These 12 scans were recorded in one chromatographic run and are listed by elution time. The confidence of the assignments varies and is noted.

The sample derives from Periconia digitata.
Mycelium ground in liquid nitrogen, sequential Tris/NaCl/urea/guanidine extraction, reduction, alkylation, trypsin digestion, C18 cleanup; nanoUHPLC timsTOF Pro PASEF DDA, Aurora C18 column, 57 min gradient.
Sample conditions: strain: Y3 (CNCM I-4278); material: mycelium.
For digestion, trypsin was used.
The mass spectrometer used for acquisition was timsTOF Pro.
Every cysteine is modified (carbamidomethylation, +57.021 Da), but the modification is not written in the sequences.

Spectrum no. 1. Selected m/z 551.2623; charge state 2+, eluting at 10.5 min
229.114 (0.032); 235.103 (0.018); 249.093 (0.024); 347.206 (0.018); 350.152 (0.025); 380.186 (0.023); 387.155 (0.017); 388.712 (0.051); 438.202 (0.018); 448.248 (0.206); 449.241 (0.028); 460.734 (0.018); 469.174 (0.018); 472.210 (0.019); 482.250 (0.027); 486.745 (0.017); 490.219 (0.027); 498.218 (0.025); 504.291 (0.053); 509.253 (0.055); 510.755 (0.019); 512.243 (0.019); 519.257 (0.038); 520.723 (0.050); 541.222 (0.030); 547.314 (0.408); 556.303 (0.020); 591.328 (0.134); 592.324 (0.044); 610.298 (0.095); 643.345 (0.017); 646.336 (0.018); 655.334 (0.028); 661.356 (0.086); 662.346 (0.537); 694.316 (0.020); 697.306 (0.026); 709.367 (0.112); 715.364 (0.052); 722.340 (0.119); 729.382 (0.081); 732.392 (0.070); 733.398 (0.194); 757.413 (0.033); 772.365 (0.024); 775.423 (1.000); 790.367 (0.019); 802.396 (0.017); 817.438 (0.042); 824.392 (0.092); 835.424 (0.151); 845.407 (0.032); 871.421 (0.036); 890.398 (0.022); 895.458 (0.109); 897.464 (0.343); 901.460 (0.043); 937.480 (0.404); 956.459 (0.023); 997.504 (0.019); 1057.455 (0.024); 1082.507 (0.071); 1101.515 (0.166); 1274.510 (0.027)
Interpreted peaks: {"y9": 835.424, "y8": 722.340, "y6-NH3": 519.257, "b2-H2O": 249.093, "b3": 380.186, "b7": 694.316, "y10^2+": 486.745}
Best hit: EHLGEGAGGFK, probability 40%

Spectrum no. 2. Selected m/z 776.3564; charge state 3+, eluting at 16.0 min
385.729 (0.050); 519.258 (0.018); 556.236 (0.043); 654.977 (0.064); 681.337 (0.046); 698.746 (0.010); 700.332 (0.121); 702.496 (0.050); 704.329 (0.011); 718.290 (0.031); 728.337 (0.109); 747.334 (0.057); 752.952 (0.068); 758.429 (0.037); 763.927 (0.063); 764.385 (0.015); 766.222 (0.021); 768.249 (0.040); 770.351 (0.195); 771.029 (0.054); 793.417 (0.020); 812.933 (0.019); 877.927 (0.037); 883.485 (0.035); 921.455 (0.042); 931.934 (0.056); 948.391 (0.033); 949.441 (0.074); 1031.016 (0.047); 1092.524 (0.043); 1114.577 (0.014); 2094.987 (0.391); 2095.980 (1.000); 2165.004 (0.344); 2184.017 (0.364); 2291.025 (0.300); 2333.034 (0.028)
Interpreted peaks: {"y20": 2095.980, "y21-H2O": 2165.004, "prec-H2O^3+": 770.351, "y21^3+": 728.337, "y18^2+": 949.441, "b15-H2O^2+": 681.337, "b7-H2O": 556.236, "y8": 948.391, "b9": 718.290, "y4": 519.258, "b13": 1114.577, "y6": 704.329}
Best hit: GSSPTGSSGALVLHQDENATENR, probability 80%

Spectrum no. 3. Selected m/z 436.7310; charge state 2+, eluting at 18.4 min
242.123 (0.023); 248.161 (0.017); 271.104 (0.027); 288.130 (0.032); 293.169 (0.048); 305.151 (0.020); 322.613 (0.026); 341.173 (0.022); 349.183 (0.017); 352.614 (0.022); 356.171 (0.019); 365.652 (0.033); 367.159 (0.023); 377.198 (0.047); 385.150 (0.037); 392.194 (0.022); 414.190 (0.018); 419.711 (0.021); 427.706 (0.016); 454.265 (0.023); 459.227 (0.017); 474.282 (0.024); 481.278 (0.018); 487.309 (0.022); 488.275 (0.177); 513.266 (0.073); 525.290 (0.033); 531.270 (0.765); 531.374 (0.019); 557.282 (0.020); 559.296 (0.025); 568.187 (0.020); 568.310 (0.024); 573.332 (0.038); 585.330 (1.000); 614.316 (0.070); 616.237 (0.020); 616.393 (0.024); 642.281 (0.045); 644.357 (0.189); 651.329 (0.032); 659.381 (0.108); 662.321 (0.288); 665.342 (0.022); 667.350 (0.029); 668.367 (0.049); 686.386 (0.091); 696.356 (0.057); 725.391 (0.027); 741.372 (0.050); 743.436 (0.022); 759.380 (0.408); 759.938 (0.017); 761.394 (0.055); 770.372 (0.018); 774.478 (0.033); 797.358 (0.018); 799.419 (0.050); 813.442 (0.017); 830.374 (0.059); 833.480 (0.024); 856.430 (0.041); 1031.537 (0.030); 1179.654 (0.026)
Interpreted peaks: {"y5": 531.270, "y7": 759.380, "y6": 644.357, "y5-H2O": 513.266, "y7-H2O": 741.372, "y3": 377.198, "y2": 248.161}
Best hit: LDLPGETK, probability 80%

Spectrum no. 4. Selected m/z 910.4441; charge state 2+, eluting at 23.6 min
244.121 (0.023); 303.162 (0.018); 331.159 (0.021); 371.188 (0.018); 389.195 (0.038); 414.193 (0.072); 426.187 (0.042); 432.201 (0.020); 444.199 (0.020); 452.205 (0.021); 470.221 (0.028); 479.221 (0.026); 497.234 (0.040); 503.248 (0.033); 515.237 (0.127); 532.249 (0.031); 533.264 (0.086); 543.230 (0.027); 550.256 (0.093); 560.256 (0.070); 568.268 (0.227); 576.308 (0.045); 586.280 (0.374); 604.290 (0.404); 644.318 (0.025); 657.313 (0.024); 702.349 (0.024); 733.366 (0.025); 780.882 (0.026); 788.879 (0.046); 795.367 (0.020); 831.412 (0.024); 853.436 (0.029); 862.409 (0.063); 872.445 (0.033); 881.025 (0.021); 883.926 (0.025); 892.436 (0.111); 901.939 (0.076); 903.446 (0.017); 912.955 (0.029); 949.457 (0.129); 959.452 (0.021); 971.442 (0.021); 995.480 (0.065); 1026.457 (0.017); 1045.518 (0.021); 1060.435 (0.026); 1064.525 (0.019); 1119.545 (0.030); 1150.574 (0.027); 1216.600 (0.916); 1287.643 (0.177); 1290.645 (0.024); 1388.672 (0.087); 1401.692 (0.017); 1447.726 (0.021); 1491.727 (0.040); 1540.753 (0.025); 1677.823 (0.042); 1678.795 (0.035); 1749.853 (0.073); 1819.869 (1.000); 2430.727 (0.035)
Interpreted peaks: none
Best hit: not identified

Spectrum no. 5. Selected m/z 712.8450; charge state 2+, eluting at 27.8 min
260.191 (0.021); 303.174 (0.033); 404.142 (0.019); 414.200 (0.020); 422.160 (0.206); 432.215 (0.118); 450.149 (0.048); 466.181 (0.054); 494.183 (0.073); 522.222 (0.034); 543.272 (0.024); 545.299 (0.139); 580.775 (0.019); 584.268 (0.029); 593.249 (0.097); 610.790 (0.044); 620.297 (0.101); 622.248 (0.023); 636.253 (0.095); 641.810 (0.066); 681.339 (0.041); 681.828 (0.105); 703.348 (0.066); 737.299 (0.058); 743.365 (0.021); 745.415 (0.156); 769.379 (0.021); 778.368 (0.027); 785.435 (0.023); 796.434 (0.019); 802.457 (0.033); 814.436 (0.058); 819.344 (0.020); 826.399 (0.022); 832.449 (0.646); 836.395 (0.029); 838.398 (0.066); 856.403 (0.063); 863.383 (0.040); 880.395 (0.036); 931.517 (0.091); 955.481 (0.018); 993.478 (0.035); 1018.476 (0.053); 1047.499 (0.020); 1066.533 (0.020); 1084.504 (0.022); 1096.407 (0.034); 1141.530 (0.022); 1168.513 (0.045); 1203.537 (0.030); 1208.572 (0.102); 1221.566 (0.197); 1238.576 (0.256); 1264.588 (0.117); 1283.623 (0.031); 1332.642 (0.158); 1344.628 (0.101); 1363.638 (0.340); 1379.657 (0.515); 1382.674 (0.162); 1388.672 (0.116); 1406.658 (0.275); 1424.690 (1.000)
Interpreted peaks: none
Best hit: unknown

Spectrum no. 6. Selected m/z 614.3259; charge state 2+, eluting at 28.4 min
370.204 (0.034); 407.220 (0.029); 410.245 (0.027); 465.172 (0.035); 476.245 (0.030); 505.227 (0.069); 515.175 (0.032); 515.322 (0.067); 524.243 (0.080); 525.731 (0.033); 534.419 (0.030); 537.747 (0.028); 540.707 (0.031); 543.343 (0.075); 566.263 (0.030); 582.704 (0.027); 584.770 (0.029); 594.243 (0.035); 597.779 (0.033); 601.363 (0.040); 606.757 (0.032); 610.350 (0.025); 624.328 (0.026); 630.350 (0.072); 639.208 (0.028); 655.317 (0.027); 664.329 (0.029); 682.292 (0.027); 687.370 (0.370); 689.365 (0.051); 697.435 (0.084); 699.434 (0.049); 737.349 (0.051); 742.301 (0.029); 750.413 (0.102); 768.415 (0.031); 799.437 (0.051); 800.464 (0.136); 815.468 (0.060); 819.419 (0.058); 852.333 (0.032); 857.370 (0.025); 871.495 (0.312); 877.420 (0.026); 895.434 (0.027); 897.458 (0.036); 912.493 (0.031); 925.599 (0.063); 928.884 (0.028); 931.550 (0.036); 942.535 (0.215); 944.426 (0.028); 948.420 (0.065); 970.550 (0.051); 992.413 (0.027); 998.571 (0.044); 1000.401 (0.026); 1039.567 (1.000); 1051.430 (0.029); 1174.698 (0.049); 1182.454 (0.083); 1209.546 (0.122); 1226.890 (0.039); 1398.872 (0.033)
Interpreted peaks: {"y10": 1039.567, "y6": 687.370, "y8": 871.495, "y9": 942.535, "y7": 800.464, "y5": 630.350, "y4": 515.322}
Best hit: GMPAAIGDVQIR, probability 98%
PTMs: none; Error: -5.6 ppm; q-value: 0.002; Protein match: Autophagy-related protein 16 domain-containing protein (PDIGIT_LOCUS5422, A0A9W4UBN0)

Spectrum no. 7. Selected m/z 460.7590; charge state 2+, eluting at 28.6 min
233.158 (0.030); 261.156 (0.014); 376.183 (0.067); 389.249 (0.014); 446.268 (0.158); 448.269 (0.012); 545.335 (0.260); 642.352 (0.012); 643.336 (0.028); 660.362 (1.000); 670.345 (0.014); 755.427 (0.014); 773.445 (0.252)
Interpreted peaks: {"y5": 660.362, "y4": 545.335, "y6": 773.445, "b3": 376.183, "y5-NH3": 643.336, "y6-H2O": 755.427, "b2": 261.156, "y5-H2O": 642.352}
Best hit: FIDEIRK, probability 65%

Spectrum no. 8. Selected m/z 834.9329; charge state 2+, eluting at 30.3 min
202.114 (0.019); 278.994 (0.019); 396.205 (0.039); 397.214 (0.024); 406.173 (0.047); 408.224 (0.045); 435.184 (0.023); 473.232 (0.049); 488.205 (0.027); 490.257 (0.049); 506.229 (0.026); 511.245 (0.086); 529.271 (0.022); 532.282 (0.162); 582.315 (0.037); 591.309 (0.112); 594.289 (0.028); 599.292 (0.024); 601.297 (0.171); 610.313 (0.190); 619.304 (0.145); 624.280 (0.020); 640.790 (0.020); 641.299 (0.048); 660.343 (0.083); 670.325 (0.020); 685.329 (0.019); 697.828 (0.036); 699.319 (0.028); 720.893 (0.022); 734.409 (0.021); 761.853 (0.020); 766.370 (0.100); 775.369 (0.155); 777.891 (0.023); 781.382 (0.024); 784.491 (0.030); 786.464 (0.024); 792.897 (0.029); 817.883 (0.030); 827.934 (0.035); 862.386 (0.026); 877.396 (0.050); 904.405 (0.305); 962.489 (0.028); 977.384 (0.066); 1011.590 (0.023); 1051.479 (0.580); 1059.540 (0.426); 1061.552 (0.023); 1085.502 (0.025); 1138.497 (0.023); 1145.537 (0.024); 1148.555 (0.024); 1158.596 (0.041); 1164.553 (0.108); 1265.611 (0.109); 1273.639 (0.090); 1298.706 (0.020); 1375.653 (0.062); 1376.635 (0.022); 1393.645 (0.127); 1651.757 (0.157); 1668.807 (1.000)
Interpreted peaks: {"y9": 1059.540, "b6": 610.313, "y11": 1273.639, "b5": 511.245, "y8-NH3^2+": 473.232, "y3": 408.224, "y10": 1158.596, "y8": 962.489, "b11": 1148.555}
Best hit: NPALDVPPSEQIFNK, probability 70%

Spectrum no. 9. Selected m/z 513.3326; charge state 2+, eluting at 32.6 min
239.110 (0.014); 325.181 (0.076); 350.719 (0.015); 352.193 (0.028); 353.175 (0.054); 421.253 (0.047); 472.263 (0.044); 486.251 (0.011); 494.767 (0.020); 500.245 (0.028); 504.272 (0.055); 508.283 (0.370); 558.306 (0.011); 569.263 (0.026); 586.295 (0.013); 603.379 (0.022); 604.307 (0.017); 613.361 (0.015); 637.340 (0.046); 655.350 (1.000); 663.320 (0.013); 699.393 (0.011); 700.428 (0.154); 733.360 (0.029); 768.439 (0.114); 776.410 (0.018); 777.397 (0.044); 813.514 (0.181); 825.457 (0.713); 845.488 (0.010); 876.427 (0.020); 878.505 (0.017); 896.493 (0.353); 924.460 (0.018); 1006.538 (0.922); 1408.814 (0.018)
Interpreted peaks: {"y7": 813.514, "y6": 700.428, "y5": 603.379, "y6^2+": 350.719}
Best hit: LVLPTTIIR, probability 55%
Further peaks fit a co-eluting peptide: QAGLFSFVR, charge 2, m/z 512.78; its peaks: y3 421.253, b6 604.307, y6 768.439, y7 825.457, y8 896.493

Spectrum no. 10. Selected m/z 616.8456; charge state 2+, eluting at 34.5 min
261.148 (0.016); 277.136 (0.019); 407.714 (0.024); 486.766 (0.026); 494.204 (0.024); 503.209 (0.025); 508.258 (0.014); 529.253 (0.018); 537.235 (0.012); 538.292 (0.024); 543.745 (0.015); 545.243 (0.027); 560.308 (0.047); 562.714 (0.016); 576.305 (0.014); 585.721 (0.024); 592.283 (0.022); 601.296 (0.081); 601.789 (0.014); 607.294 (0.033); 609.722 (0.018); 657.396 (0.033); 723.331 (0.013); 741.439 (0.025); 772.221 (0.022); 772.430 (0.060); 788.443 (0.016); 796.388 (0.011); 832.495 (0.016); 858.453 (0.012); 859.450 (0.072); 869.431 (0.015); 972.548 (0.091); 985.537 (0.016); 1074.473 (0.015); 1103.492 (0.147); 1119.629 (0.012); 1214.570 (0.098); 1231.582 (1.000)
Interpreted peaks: {"y9": 972.548, "y8": 859.450, "y7": 772.430, "y10^2+": 560.308, "y6": 657.396, "b5": 576.305, "y10": 1119.629}
Best hit: IFLSDLNVVGR, probability 85%
PTMs: none; Error: -12.8 ppm; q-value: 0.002; Protein match: HAM1-like N-terminal domain-containing protein (PDIGIT_LOCUS8351, A0A9W4XW03)

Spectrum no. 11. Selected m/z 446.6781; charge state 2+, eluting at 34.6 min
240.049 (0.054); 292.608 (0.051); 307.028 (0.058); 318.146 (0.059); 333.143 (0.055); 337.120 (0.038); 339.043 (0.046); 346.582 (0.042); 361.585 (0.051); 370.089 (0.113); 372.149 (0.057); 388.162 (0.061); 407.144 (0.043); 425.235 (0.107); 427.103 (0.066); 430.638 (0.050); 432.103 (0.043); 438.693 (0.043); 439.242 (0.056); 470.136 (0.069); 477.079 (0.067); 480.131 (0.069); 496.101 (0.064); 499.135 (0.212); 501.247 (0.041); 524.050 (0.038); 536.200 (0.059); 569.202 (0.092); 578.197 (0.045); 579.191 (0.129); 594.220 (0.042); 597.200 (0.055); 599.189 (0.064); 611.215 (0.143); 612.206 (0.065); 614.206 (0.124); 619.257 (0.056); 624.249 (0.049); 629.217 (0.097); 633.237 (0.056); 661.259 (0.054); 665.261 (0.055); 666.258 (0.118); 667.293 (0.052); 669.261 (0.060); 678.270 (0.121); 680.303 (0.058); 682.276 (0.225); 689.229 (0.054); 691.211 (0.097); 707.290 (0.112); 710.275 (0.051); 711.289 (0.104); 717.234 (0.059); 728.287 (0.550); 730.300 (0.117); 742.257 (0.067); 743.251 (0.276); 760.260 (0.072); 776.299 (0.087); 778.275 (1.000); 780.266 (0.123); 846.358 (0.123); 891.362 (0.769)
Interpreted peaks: none
Best hit: no confident match

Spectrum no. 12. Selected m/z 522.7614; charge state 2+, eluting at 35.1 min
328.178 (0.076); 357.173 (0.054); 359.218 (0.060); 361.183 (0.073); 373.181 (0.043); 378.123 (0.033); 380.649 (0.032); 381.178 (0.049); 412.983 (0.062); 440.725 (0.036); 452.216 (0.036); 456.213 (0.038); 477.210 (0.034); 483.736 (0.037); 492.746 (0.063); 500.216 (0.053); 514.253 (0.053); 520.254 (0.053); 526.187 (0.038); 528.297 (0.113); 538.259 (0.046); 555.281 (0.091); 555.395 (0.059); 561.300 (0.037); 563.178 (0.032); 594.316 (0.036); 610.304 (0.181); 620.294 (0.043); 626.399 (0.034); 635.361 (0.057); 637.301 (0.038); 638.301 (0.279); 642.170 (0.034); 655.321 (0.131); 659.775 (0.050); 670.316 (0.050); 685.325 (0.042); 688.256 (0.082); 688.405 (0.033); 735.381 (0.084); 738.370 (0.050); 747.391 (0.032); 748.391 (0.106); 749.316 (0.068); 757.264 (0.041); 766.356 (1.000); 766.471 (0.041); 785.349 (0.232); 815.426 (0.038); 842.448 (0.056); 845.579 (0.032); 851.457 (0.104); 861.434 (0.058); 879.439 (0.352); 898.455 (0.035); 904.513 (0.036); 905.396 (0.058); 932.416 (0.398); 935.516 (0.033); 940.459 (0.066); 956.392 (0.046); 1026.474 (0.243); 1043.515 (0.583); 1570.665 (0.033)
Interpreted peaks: none
Best hit: no reliable match